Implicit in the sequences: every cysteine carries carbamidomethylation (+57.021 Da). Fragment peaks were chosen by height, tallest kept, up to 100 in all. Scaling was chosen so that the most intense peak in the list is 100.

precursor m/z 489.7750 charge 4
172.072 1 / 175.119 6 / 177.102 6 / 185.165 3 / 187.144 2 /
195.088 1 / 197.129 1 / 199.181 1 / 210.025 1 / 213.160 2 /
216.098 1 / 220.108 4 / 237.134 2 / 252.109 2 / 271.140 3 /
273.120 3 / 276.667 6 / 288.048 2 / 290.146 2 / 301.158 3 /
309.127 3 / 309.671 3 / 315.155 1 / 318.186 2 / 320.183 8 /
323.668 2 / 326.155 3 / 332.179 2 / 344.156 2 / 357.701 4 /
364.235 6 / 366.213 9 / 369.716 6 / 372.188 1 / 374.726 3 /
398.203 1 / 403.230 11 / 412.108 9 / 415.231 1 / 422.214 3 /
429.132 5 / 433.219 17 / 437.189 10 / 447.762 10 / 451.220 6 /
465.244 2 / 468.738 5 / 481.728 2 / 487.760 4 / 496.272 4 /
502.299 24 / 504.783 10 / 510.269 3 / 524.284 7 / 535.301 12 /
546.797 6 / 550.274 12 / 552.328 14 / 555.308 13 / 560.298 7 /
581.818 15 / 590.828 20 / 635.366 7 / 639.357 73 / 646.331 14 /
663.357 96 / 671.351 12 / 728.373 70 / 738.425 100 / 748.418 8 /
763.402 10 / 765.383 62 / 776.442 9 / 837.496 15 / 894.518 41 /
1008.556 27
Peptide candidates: {"IIHGNQIATNGVVHVIDR": "secure"}
Mods: none
Formula: C85H142N28O25
Explained intensity: 66%
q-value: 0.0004
Protein: Periostin (POSTN, Q15063)
Order not fixed by the main ion series: I1-H3, G4-N5
Peak annotations:
- 172.072: internal GN
- 175.119: y1
- 185.165: internal VI-CO
- 195.088: internal HG
- 199.181: a2
- 213.160: internal VI
- 216.098: internal TN
- 237.134: internal VH
- 271.140: internal NGV
- 273.120: y2-NH3
- 290.146: y2
- 320.183: y5++
- 323.668: b6-NH3++
- 332.179: b6++
- 344.156: internal ATNG
- 364.235: b3
- 369.716: y6++
- 372.188: internal TNGV
- 403.230: y3
- 422.214: internal IHGN
- 437.189: internal HGNQ
- 447.762: y8++
- 465.244: internal HVID
- 496.272: y9-NH3++
- 502.299: y4
- 504.783: y9++
- 535.301: b5
- 546.797: y10-NH3++
- 555.308: y10++
- 560.298: b11++
- 581.818: y11-H2O++
- 590.828: y11++
- 635.366: a6
- 639.357: y5
- 646.331: b6-NH3
- 663.357: b6
- 738.425: y6
- 776.442: b7
- 837.496: y7
- 894.518: y8
- 1008.556: y9

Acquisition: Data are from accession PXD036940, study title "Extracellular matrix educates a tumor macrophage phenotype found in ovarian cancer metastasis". The sample analysed here came from Homo sapiens. Sample details: clinical group: ovarian cancer metastasis; extract: ECM enrichment, urea solubilization, trypsin digest. Enzyme: trypsin. Acquisition was done on Q Exactive.